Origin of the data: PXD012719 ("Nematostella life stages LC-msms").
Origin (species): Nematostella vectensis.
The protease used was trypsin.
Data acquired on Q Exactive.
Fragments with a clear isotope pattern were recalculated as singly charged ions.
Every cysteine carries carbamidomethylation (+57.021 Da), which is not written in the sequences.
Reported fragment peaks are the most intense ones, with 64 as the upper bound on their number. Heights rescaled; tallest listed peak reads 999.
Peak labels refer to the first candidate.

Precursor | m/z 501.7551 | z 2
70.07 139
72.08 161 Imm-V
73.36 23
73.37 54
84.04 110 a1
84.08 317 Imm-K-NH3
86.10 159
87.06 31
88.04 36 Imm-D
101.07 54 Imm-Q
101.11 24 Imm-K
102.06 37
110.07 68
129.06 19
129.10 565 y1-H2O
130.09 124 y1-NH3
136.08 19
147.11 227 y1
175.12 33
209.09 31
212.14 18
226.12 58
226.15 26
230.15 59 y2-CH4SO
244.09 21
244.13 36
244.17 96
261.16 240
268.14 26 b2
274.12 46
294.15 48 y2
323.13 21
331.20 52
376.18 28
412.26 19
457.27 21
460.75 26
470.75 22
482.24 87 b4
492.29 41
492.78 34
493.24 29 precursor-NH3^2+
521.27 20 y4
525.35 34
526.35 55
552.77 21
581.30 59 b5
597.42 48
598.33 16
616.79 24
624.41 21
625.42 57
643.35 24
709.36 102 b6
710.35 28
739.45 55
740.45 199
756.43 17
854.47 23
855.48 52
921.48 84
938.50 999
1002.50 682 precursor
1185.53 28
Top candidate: [-17.0265]-QRVDVQM[+15.9949]K
Estimated probability: 99%
Modified residues: cyclisation to pyroglutamate on the N-terminus and oxidation on M7; Chemical formula: C41H71N13O14S; Theoretical neutral mass: 1001.4964 Da; Share of listed intensity explained: 46%; Backbone bonds with an ion: 5 of 7